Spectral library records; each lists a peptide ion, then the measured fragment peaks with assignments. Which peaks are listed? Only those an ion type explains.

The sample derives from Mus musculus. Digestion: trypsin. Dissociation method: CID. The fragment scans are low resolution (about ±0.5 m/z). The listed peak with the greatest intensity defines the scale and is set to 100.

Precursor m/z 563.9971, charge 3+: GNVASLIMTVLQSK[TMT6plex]
271.11, Intensität 9 (b3)
296.24, Intensität 9 (y3^2)
342.16, Intensität 8 (b4)
352.69, Intensität 10 (y4^2)
376.19, Intensität 28 (y1)
402.15, Intensität 8 (y5^2)
463.19, Intensität 28 (y2)
493.77, Intensität 7 (b10^2)
518.27, Intensität 100 (y7^2)
542.10, Intensität 15 (b6)
550.11, Intensität 28 (b11^2)
558.00, Intensität 17 (precursor-18^3)
574.80, Intensität 35 (y8^2)
591.16, Intensität 12 (y3)
605.40, Intensität 6 (b12-18^2)
614.31, Intensität 13 (b12^2)
631.18, Intensität 7 (y9^2)
655.24, Intensität 32 (b7)
657.78, Intensität 21 (b13^2)
674.84, Intensität 28 (y10^2)
704.20, Intensität 9 (y4)
710.41, Intensität 30 (y11^2)
786.18, Intensität 7 (b8)
Estimated probability: 99%

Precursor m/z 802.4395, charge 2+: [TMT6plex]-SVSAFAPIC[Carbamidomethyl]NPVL
328.11, Intensität 7 (y3)
442.20, Intensität 5 (y4)
574.16, Intensität 6 (b4)
602.18, Intensität 11 (y5)
721.20, Intensität 33 (b5)
774.26, Intensität 5 (b6-18)
792.22, Intensität 100 (b6)
812.17, Intensität 91 (y7)
813.19, Intensität 16 (y7 13C)
883.19, Intensität 29 (y8)
884.38, Intensität 5 (y8 13C)
1002.43, Intensität 11 (b8)
1030.34, Intensität 5 (y9)
1162.25, Intensität 9 (b9)
1276.44, Intensität 15 (b10)
1277.42, Intensität 5 (b10 13C)
Estimated probability: 99%

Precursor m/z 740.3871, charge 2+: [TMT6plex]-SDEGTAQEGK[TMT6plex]
432.17, Intensität 37 (b2)
561.21, Intensität 15 (b3)
562.23, Intensität 13 (y3)
618.14, Intensität 5 (b4)
690.31, Intensität 9 (y4)
701.17, Intensität 4 (b5-18)
731.50, Intensität 100 (precursor-18^2)
761.33, Intensität 11 (y5)
790.17, Intensität 11 (b6)
918.34, Intensität 12 (b7)
919.35, Intensität 23 (y7)
1019.34, Intensität 4 (a8)
1030.34, Intensität 7 (b8-17)
1047.36, Intensität 23 (b8)
1048.47, Intensität 42 (y8)
Estimated probability: 99%